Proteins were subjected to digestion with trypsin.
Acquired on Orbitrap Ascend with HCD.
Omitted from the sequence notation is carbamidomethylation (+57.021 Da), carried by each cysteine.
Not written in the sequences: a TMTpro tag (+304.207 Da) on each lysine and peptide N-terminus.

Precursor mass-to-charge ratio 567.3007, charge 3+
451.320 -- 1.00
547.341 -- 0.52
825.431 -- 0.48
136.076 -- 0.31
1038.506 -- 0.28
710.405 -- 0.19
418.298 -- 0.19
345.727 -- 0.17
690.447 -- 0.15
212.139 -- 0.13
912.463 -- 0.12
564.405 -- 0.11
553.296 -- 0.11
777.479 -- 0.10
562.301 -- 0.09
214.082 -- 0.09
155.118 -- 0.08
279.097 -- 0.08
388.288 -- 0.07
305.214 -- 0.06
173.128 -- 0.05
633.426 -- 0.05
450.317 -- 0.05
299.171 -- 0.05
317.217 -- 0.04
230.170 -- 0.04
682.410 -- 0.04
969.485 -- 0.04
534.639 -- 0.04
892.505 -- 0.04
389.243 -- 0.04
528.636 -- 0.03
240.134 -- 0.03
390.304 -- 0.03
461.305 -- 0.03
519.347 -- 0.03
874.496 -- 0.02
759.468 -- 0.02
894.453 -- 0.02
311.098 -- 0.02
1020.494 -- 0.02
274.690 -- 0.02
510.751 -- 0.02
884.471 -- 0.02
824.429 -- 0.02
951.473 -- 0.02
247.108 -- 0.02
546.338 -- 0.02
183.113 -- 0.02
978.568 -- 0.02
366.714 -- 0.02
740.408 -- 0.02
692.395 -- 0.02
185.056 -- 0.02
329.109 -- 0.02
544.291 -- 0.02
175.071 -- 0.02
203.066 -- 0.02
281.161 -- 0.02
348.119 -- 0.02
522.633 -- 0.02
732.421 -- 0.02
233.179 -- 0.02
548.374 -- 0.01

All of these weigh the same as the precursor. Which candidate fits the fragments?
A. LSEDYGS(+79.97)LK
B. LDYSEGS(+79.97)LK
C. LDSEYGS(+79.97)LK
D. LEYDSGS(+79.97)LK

D

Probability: 0.99
Fragment ions: [(451.320, "y1"), (564.405, "y2"), (418.298, "b1"), (547.341, "b2"), (710.405, "b3"), (825.431, "b4"), (912.463, "b5"), (969.485, "b6"), (633.426, "y3-H3PO4"), (317.217, "y3-H3PO4(2+)"), (690.447, "y4-H3PO4"), (345.727, "y4-H3PO4(2+)"), (777.479, "y5-H3PO4"), (389.243, "y5-H3PO4(2+)"), (892.505, "y6-H3PO4"), (692.395, "b3-H2O"), (894.453, "b5-H2O"), (951.473, "b6-H2O"), (1038.506, "b7-H3PO4"), (390.304, "a1"), (519.347, "a2"), (682.410, "a3"), (884.471, "a5"), (534.639, "prec-H3PO4(3+)"), (175.071, "int DS-CO"), (185.056, "int DS-H2O"), (203.066, "int DS"), (279.097, "int YD"), (136.076, "imm Y"), (305.214, "tag ion")]